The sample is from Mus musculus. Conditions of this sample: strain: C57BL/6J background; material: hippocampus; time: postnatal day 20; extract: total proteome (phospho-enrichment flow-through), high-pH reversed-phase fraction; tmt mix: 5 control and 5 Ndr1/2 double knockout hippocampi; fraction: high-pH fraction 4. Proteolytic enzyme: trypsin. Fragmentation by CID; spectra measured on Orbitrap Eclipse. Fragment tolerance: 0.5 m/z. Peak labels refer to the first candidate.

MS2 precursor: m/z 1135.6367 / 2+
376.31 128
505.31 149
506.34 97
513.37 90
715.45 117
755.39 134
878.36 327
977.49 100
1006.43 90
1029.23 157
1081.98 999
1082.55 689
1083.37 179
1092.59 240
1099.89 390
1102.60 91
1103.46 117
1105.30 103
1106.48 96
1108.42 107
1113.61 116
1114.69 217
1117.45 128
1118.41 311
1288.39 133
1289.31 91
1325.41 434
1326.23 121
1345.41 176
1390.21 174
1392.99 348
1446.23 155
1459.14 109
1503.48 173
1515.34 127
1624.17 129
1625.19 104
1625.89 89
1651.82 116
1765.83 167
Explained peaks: 376.31 y1 +K(+229.16); 505.31 y2 +E; 1392.99 y11; 1651.82 y14 +SGD; 878.36 b6; 1006.43 b8 +GA; 1765.83 b15; 715.45 y4-H2O
Peptide: (+229.16)-YILSGDGAGTLFIIDEK(+229.16)
Probability: 0.90
Elemental formula: C99[13C]8H170N20[15N]2O31 | Monoisotopic mass: 2269.2611 Da | Error: -1.0 ppm | Backbone bonds with an ion: 5 of 16